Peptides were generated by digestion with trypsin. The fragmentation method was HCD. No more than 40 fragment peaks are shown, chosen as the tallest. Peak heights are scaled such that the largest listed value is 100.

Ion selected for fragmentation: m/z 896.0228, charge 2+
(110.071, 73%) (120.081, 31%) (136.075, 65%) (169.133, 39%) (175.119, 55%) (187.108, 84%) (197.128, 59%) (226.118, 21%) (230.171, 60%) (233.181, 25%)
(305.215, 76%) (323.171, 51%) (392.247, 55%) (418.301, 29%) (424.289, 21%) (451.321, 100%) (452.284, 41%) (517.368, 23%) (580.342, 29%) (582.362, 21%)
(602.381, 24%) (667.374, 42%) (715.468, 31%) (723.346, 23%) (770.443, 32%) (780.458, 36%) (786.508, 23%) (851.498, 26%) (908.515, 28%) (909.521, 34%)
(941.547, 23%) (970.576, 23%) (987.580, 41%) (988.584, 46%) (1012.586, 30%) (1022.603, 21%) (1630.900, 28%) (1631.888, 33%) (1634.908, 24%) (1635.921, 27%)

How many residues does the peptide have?
It has 11 residues.

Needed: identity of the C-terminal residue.
That is lysine (K).

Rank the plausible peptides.
(tmtpro)-FQSIAGLSTMK(tmtpro) (confident, 99%)

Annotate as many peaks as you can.
immonium F: 120.081
tag ion: 305.215
a1: 424.289
y1: 451.321
b1: 452.284
b2: 580.342
y2: 582.362
b3: 667.374
y4: 770.443
b4: 780.458
b5: 851.498
b6: 908.515

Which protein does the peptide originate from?
Structural maintenance of chromosomes protein 6 (SMC6, Q96SB8), residues 258 to 268.